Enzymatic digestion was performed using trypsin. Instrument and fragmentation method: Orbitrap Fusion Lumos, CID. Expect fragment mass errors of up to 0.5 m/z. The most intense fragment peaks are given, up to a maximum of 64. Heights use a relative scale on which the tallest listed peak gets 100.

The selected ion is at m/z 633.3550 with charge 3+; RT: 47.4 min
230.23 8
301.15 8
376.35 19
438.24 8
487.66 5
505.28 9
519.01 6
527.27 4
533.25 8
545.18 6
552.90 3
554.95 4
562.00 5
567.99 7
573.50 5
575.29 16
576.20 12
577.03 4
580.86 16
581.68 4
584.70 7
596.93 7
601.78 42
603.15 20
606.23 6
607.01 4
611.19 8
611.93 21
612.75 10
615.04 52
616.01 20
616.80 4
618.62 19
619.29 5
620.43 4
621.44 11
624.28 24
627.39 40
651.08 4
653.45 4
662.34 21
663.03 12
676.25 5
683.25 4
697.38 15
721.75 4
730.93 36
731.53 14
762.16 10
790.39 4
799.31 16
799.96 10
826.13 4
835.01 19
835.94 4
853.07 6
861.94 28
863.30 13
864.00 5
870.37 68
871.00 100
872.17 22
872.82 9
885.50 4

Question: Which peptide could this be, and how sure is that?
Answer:
#1 (+229.16)-AHHTAC(+57.02)K(+229.16)EEK(+229.16) [0.99]

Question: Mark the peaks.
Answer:
376.35	y1+
505.28	y2+
611.93	y6++
662.34	y7++
730.93	y8++
799.31	y9++
301.15	b1+
438.24	b2+
575.29	b3+
676.25	b4+
697.38	b8++
762.16	b9++
627.39	parent-H2O+++